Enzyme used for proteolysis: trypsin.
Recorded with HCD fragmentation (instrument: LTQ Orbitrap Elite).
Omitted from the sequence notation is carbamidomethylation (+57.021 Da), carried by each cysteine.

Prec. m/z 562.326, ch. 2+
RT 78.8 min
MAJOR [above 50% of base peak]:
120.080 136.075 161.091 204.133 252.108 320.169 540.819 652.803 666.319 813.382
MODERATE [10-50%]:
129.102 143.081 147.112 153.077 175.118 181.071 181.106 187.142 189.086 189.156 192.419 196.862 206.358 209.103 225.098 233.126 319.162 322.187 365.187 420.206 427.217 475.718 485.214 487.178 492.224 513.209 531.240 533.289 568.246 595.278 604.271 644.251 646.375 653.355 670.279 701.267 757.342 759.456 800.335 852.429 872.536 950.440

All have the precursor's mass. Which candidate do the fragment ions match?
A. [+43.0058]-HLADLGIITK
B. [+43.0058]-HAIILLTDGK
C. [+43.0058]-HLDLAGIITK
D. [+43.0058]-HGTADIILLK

Selected: B, [+43.0058]-HAIILLTDGK. Matched fragment ions of the b and y series: 4 for A, 11 for B, 2 for C and 2 for D.

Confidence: highly likely
Peak labels:
129.102: y1-H2O
147.112: y1
153.077: a1
181.071: b1
204.133: y2
252.108: b2
319.162: y3
365.187: b3
420.206: y4
533.289: y5
646.375: y6
759.456: y7
872.536: y8